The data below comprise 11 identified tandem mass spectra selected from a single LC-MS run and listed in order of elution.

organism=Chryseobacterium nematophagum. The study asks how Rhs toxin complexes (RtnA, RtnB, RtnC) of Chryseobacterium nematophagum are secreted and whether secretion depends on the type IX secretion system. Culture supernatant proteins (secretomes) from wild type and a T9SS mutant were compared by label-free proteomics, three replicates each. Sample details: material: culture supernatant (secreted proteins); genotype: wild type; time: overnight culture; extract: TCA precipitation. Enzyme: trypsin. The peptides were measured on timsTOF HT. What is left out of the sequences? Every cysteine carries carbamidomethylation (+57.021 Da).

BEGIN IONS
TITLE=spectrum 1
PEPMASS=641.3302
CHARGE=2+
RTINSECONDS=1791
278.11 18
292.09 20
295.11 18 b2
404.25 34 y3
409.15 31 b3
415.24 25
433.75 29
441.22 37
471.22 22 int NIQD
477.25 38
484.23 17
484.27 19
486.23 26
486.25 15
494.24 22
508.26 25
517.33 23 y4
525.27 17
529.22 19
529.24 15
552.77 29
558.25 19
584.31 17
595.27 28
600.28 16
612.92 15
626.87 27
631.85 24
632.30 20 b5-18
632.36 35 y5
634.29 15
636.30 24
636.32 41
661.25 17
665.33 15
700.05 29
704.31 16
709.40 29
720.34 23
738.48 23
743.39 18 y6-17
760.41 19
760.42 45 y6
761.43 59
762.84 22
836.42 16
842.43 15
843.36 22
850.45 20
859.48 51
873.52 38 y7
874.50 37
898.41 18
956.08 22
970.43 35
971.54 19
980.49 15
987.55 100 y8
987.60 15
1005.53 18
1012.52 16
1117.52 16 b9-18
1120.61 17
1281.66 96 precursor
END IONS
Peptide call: MYNIQDLKEK
Chance of being right: 0.99
Modifications: none; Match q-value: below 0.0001; Order not shown by the fragments: M1-Y2, K8-K10

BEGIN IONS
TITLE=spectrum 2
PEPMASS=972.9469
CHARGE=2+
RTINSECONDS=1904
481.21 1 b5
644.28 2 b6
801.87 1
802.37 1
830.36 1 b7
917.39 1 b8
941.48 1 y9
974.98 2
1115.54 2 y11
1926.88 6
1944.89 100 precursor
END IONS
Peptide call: GTQGHYWSSTTSGSVFSR
Chance of being right: 0.90
Modifications: none; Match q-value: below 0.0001; From protein: Fibrobacter succinogenes major paralogous domain-containing protein (D1632_06105, A0A3M7LB51); Order not shown by the fragments: G1-H5, T10-R18

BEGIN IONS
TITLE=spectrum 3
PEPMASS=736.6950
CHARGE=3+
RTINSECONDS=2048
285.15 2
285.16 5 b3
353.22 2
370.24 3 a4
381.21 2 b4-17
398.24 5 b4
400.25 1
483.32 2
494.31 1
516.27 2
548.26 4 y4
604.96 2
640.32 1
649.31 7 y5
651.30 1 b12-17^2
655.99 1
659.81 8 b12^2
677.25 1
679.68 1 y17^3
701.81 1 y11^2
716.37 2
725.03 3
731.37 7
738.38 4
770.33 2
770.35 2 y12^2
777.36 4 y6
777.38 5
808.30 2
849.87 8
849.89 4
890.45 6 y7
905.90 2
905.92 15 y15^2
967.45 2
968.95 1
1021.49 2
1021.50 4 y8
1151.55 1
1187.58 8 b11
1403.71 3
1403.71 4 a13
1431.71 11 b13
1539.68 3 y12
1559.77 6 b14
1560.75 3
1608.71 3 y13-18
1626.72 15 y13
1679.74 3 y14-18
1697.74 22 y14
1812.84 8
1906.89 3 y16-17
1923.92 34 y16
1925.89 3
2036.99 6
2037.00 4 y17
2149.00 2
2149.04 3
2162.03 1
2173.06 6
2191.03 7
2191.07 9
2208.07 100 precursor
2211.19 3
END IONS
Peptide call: GNILLASHDHEMLQTVCNR
Chance of being right: 0.99
Modifications: only the fixed ones; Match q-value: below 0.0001; From protein: Probable ATP-binding protein YbiT (D1631_01175, A0A3M7LGC0); Order not shown by the fragments: G1-N2, D9-E11, V16-R19

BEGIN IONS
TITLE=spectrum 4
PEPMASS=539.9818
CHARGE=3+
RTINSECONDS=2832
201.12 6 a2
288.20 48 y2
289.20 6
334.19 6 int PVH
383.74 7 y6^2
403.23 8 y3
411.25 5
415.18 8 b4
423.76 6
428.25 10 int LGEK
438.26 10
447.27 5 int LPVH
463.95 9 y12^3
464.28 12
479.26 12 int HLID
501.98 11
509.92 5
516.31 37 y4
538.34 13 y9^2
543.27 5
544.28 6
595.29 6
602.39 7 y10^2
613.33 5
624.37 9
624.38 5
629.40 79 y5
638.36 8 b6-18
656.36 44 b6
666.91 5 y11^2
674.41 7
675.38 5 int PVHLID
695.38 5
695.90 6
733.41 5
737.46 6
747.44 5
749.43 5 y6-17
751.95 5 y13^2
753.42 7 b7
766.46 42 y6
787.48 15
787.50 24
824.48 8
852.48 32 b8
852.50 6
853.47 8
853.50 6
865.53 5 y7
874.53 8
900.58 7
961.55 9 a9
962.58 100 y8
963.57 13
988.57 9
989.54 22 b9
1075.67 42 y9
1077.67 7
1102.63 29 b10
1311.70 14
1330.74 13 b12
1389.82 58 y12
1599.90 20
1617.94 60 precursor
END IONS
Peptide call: DLGEKLPVHLIDLR
Chance of being right: 0.99
Modifications: none; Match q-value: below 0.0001; Order not shown by the fragments: L13-R14

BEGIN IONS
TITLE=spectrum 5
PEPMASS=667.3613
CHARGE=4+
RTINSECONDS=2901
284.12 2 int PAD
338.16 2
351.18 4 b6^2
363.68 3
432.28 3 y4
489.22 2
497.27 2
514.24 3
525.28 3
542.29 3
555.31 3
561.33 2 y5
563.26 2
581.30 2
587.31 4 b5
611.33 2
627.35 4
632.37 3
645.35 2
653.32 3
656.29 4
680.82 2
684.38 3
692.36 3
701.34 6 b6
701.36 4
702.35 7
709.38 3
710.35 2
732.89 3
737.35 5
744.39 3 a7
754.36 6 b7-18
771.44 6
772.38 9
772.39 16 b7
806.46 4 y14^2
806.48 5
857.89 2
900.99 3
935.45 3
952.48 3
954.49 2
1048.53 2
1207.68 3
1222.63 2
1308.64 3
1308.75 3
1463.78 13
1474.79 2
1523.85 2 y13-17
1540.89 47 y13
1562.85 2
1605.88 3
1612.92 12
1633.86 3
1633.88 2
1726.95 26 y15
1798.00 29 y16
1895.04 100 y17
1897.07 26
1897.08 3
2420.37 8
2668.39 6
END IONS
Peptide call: TEKVENAPADAPNIRCILLEVVSK
Chance of being right: 0.90
Modifications: only the fixed ones; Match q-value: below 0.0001; From protein: DUF4377 domain-containing protein (D1632_13640, A0A3M7LC77); Order not shown by the fragments: T1-E5, P12-L19, V21-K24

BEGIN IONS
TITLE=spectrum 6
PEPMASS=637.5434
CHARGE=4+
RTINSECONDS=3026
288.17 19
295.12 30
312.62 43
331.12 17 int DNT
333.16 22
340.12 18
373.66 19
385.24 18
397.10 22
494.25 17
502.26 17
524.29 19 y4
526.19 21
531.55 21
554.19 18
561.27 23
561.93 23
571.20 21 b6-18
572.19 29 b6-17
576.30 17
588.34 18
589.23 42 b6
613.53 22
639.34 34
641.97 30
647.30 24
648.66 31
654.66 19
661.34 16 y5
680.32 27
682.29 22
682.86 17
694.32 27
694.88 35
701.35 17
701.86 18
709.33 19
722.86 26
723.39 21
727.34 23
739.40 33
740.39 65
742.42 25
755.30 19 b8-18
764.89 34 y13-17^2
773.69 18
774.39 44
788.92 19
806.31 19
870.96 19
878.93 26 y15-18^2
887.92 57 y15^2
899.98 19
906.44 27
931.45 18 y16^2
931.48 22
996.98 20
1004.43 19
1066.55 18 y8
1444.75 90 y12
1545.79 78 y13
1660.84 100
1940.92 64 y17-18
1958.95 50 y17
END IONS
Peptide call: TGSNNDPSDNTGLAHYLEHMVFK
Chance of being right: 0.90
Modifications: none; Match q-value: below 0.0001; Order not shown by the fragments: T1-D6, D9-N10, G12-H15, Y16-E18, M20-K23

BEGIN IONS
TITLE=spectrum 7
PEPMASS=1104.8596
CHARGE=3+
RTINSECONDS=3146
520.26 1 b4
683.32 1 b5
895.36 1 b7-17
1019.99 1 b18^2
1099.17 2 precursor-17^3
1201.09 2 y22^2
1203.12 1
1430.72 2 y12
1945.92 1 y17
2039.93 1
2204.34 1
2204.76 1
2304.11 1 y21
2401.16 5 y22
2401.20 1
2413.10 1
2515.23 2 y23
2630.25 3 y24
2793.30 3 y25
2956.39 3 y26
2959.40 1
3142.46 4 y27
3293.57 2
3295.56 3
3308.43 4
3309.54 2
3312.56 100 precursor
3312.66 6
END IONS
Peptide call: GLWYYDNPSGTINGGTWRPFEPTACSIPR
Chance of being right: 0.90
Modifications: only the fixed ones; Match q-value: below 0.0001; From protein: Uncharacterized protein (D1632_03360, A0A3M7LG17); Order not shown by the fragments: G1-L2, S9-I12, N13-W17, P19-R29

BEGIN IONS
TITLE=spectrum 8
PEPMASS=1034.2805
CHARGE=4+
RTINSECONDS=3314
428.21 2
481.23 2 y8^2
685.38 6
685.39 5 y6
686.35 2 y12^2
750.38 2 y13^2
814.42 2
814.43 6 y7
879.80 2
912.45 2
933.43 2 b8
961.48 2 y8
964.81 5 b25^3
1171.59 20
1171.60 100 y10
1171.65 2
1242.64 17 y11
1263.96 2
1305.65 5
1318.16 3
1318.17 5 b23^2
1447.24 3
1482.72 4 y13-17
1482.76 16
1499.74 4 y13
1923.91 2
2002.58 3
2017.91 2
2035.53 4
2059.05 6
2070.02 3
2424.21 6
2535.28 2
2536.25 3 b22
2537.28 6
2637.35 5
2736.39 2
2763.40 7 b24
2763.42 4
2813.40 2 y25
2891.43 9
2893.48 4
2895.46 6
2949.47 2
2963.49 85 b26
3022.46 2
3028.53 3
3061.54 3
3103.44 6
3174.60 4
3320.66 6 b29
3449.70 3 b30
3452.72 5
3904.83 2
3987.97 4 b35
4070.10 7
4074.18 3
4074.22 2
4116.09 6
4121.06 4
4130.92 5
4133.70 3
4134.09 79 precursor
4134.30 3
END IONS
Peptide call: FSDNENLIIKFPDAEGNIKNYIVQEAPIM[+15.9949]EPELQAK
Chance of being right: 0.90
Modifications: oxidation on M29; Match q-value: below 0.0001; From protein: T9SS C-terminal target domain-containing protein (D1632_16740, A0A3M7L8S5); Order not shown by the fragments: F1-I8, I9-F11, P12-I22, P27-I28, P31-A35

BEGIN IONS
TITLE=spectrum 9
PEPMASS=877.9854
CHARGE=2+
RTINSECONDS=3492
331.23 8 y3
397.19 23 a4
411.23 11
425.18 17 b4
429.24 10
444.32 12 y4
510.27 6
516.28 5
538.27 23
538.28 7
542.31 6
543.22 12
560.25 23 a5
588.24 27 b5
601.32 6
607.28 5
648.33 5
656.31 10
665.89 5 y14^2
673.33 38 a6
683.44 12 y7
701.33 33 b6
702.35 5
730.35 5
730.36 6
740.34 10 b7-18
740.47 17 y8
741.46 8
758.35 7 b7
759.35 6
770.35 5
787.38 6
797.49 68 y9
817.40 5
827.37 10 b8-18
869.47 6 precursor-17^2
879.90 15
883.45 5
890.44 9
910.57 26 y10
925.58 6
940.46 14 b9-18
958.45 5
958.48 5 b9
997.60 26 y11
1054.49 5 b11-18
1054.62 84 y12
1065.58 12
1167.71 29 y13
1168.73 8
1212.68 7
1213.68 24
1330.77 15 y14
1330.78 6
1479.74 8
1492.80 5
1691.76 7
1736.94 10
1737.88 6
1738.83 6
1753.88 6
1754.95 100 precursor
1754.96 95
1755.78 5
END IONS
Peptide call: YGGFYLGSIGGPAAILAK
Chance of being right: 0.99
Modifications: none; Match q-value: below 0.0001; Order not shown by the fragments: Y1-F4, P12-A14, L16-K18

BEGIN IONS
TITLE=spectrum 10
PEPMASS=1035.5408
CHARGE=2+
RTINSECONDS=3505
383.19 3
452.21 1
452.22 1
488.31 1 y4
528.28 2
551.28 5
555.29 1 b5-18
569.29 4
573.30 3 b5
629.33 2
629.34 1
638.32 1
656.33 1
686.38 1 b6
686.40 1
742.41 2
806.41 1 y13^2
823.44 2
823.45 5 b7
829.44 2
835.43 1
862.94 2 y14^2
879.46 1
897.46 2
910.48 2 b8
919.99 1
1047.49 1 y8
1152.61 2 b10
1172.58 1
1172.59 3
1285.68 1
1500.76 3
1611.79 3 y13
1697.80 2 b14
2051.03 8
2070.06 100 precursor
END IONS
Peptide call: TMLLNIHSLEWDEDLLK
Chance of being right: 0.90
Modifications: none; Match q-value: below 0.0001; From protein: Glycerol kinase (glpK, A0A3M7TBV5); Order not shown by the fragments: T1-L3, W11-E13, L15-K17

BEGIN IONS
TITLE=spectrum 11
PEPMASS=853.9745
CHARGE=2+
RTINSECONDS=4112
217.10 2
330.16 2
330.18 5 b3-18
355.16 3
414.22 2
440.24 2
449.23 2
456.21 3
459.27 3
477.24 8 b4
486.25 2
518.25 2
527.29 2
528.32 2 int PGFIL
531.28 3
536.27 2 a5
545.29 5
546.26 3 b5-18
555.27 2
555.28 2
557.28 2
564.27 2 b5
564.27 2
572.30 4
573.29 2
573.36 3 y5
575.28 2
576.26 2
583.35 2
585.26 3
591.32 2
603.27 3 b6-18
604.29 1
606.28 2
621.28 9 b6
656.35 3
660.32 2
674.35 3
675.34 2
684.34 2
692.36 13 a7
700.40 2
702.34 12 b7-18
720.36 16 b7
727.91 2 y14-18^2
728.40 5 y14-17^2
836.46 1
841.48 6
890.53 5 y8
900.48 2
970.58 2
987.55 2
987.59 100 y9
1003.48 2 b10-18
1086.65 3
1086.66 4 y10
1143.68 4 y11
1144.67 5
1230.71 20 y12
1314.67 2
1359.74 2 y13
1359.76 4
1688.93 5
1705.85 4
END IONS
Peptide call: FSLESGVPGFILEAIK
Chance of being right: 0.90
Modifications: none; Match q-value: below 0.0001; Order not shown by the fragments: F1-L3, G9-I11, L12-K16